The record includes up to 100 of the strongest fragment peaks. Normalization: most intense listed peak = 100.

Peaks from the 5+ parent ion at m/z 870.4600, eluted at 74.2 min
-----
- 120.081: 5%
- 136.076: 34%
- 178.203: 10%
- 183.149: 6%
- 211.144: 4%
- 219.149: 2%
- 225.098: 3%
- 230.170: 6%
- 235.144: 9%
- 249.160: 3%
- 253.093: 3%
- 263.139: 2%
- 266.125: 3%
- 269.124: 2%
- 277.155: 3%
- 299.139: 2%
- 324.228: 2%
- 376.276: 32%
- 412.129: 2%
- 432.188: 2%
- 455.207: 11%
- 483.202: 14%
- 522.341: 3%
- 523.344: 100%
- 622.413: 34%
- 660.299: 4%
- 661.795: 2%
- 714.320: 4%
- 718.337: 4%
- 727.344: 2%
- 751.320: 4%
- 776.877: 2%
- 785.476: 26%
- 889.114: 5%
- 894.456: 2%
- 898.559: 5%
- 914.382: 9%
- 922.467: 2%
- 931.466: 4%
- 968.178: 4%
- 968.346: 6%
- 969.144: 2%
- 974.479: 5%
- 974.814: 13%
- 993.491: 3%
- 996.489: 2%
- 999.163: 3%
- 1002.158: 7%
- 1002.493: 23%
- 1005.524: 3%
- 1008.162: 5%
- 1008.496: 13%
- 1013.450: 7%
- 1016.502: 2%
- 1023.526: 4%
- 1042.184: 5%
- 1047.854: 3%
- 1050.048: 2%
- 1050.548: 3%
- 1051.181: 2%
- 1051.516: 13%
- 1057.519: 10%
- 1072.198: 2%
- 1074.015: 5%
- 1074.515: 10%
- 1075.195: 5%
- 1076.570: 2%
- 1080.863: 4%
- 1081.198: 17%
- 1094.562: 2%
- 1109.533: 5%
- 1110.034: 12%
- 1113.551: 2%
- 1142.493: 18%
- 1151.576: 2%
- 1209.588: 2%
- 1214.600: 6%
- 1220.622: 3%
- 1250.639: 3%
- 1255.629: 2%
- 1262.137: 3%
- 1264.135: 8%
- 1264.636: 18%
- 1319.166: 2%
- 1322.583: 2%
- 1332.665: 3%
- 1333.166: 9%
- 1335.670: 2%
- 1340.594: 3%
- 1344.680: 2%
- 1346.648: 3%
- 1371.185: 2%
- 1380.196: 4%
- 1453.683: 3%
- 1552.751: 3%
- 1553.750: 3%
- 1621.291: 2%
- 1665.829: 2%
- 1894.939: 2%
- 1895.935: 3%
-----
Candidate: VMDHPGNYVEPTIVTGLAHDAPIVHQETFAPILYVFK[TMT6plex]
Conf.: confident, 99%
Also possible: n/a
PTMs: a TMT 6/10/11-plex tag on K37
Molecular formula: C200[13C]4H308N47[15N]O55S
Precursor mass error: +0.7 ppm
Explained intensity: 72%
Cleavages seen: 24 of 36
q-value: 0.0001
Source protein: Alpha-aminoadipic semialdehyde dehydrogenase (Aldh7a1, Q9DBF1)
Location: 401-437
Organism: Mus musculus
Precursor neutral mass: 4347.264 Da
Order not shown by the fragments: V1-H4, P5-N7, P11-T12, T15-A18, P22-I23, F29-A30, P31-I32
Interpreted peaks: [(120.081, "F immonium"), (136.076, "Y immonium"), (183.149, "internal-PI-CO"), (211.144, "internal-PI"), (225.098, "internal-DH-CO"), (230.170, "whole tag"), (235.144, "internal-YV-CO"), (249.160, "internal-LY-CO"), (253.093, "internal-DH"), (263.139, "internal-YV"), (266.125, "internal-HQ"), (269.124, "internal-PGN"), (277.155, "internal-LY"), (324.228, "internal-PIL"), (376.276, "y1"), (432.188, "internal-PGNY"), (455.207, "a4"), (483.202, "b4"), (523.344, "y2"), (622.413, "y3"), (660.299, "internal-PGNYVE"), (661.795, "b12-H2O++"), (718.337, "b13-H2O++"), (727.344, "b13++"), (751.320, "b7"), (776.877, "b14++"), (785.476, "y4"), (898.559, "y5"), (914.382, "b8"), (931.466, "b26+++"), (974.479, "b27+++"), (974.814, "b27+++ M+1"), (1008.162, "b28+++"), (1008.496, "b28+++ M+1"), (1013.450, "b9"), (1016.502, "b19++"), (1074.015, "b20++"), (1074.515, "b20++ M+1"), (1080.863, "b30+++"), (1109.533, "b21++"), (1110.034, "b21++ M+1"), (1142.493, "b10"), (1214.600, "b23++"), (1255.629, "b24-NH3++"), (1264.135, "b24++"), (1264.636, "b24++ M+1"), (1322.583, "b12-H2O"), (1332.665, "b25++"), (1340.594, "b12"), (1453.683, "b13"), (1552.751, "b14"), (1553.750, "b14 M+1"), (1894.939, "b18"), (1895.935, "b18 M+1")]

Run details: This one is from Mus musculus. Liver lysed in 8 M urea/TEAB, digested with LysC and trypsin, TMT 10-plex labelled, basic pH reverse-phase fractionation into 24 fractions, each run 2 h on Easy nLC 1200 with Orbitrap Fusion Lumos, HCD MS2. Sample conditions: run type: fraction series; material: liver; genotype: Hlcs floxed; time: 24 h fasted; tmt mix: eGFP-injected control and iCre-injected Hlcs liver knockout; fraction: 9. The proteins underwent trypsin digestion. Recorded with HCD fragmentation (instrument: Orbitrap Fusion Lumos).